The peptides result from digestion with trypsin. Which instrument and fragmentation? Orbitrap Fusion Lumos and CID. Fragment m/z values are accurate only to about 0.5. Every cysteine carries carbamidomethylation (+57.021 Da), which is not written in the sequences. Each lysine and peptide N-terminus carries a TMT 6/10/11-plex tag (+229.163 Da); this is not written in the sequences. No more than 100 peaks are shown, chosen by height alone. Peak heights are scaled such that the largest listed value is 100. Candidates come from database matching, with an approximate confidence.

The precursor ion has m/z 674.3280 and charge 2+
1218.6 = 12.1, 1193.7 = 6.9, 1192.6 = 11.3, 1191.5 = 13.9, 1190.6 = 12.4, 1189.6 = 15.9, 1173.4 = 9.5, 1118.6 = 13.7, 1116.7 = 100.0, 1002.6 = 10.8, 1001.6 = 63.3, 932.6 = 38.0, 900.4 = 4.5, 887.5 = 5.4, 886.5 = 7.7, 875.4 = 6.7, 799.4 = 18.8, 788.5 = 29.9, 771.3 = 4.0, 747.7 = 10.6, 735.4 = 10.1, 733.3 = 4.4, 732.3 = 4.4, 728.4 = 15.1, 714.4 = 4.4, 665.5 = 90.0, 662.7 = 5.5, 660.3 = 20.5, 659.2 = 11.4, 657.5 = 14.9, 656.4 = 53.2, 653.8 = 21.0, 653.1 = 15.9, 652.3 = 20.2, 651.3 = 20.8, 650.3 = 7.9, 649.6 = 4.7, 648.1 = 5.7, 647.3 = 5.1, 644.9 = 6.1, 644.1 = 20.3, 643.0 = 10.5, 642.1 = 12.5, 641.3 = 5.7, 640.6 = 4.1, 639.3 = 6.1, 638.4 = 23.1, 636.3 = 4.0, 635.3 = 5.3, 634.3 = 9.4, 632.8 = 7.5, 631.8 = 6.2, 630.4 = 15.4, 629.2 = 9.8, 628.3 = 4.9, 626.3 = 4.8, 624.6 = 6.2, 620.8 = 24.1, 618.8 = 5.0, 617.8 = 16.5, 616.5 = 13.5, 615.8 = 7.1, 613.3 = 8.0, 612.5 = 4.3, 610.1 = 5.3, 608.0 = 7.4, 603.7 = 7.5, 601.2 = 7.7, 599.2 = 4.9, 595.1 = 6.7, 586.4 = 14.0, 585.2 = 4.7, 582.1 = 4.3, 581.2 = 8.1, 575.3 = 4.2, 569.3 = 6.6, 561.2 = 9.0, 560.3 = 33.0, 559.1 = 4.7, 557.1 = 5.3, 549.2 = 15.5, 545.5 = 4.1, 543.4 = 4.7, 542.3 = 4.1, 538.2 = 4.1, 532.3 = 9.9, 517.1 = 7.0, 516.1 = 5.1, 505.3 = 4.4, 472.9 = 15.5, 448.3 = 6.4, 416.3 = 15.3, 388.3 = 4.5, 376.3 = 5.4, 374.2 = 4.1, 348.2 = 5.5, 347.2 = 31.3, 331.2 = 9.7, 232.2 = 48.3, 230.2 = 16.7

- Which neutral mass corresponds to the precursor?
  The neutral mass is 1346.641 Da, from (m/z − 1.00728) × 2.

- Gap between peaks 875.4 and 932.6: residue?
  Gap of 57.2 observed, consistent with residue mass 57.0 for glycine (G).

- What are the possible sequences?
  WGSPAASDDGR, 99%

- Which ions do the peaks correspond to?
  232.2 = y2, 347.2 = y3, 549.2 = y5, 788.5 = y8, 875.4 = y9, 932.6 = y10, 416.3 = b1, 560.3 = b3, 728.4 = b5, 799.4 = b6, 886.5 = b7, 1001.6 = b8, 1116.7 = b9, 1173.4 = b10, 542.3 = b3-H2O, 388.3 = a1, 532.3 = a3, 665.5 = precursor-H2O^2+, 561.2 = b3 isotope, 887.5 = b7 isotope, 1002.6 = b8 isotope

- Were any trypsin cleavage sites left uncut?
  No site was missed.

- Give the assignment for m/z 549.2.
  The signal at m/z 549.2 is annotated y5: the last 5 residues (SDDGR), charge 1+.

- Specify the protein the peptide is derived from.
  Inter-alpha-trypsin inhibitor heavy chain H4 (ITIH4, Q14624), residues 884 to 894.

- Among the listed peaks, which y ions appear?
  y2, y3, y5, y8, y9 and y10.